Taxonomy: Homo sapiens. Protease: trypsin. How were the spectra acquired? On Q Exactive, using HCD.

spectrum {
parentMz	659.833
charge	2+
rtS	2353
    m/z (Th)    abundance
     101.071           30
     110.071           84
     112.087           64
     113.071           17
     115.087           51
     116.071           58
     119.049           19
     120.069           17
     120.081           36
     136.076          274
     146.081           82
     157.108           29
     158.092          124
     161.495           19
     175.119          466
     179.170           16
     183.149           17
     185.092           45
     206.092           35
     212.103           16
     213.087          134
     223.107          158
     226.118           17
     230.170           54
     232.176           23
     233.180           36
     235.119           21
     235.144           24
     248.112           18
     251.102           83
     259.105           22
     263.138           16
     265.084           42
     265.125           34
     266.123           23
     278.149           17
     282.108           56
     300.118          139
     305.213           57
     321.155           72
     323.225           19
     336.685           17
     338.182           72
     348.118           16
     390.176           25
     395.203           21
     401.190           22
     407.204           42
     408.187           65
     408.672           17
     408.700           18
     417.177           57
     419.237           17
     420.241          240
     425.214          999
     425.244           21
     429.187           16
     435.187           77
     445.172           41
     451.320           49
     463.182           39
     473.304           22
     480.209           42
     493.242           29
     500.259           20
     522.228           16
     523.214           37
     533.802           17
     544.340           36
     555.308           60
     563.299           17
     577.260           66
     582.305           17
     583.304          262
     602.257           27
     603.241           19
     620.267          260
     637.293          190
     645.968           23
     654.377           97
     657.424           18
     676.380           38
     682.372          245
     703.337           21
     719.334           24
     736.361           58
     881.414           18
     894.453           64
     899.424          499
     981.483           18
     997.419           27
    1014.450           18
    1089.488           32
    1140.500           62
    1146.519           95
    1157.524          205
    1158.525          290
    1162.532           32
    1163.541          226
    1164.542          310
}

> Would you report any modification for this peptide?
Yes. Present: a TMTpro tag on the N-terminus.

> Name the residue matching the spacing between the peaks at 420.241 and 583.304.
The gap equals 163.063 and corresponds to tyrosine (Y), which has a residue mass of 163.063.

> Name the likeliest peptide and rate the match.
[TMTpro]-DYVPDSYR [almost certain]

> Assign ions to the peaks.
112.087: imm R-NH3 | 136.076: imm Y | 157.108: y1-H2O | 158.092: y1-NH3 | 175.119: y1 | 185.092: PD-CO internal | 213.087: PD internal | 223.107: SY-CO internal | 235.144: YV-CO internal | 251.102: SY internal | 263.138: YV internal | 282.108: PDS-H2O internal | 300.118: PDS internal | 305.213: cleaved tag | 321.155: y2-NH3 | 338.182: y2 | 407.204: y3-H2O | 408.187: y3-NH3 | 420.241: b1 | 425.214: y3 | 463.182: PDSY internal | 522.228: y4-H2O | 523.214: y4-NH3 | 555.308: a2 | 583.304: b2 | 620.267: y5-NH3 | 637.293: y5 | 654.377: a3 | 682.372: b3 | 719.334: y6-NH3 | 736.361: y6 | 881.414: y7-H2O | 894.453: b5 | 899.424: y7 | 981.483: b6

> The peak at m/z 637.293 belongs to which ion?
mz=637.293; ion=y5; description=the last 5 residues (PDSYR), charge 1+

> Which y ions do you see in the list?
y1, y2, y3, y5, y6 and y7.